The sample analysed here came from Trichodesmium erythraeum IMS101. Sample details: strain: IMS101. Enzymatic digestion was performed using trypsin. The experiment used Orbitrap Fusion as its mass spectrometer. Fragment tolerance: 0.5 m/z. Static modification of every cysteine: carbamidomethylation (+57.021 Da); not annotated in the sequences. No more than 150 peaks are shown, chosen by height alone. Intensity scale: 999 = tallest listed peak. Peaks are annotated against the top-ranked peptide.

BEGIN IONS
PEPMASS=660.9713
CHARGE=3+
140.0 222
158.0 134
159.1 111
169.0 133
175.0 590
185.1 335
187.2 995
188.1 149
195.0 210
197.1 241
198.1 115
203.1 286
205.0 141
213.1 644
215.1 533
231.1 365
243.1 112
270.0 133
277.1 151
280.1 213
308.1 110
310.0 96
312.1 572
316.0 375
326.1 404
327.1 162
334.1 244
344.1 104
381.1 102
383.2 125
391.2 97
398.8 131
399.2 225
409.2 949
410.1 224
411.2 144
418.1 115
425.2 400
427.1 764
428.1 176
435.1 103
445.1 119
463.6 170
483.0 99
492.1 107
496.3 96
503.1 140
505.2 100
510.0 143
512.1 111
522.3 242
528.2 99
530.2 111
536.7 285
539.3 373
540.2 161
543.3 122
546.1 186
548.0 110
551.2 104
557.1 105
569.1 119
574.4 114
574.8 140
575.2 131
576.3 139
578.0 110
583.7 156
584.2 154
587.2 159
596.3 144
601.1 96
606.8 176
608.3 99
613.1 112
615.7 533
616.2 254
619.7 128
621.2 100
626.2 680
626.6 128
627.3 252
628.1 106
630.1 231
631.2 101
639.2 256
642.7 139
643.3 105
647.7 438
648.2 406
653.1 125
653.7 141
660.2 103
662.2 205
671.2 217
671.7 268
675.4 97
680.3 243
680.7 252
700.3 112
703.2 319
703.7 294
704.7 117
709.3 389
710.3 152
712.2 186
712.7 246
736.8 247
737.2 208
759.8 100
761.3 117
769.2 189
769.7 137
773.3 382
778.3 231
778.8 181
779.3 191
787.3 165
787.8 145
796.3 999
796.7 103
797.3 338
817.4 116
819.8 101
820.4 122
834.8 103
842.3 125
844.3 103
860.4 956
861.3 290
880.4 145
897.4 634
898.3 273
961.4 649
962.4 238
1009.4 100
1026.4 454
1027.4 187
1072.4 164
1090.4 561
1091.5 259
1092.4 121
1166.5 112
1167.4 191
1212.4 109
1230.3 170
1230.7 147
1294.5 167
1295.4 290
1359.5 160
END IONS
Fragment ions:
y1-NH3 158.0
y1 175.0
b2-H2O or y3++ 213.1
b2 231.1
y2 312.1
a3 316.0
b3-H2O 326.1
b3 344.1
y3 425.2
b4-H2O 427.1
b4-H2O iso1 428.1
b4 445.1
y4 539.3
y4 iso1 540.2
y5-H2O 608.3
y5 626.2
y11++ 647.7
y12++ 712.2
y6 773.3
b14++ 778.8
y7-H2O 842.3
y7 860.4
y7 iso1 861.3
y8 961.4
y8 iso1 962.4
y9 1090.4
y9 iso1 1091.5
y11 1294.5
Interpretation: ETLTLEGM(ox)ETSM(ox)SNLHR, firm, 99%
Theoretical neutral mass: 1979.8928 Da
Intensity explained: 30%
Bonds covered: 14 of 16
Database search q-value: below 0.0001
Neutral mass: 1979.892 Da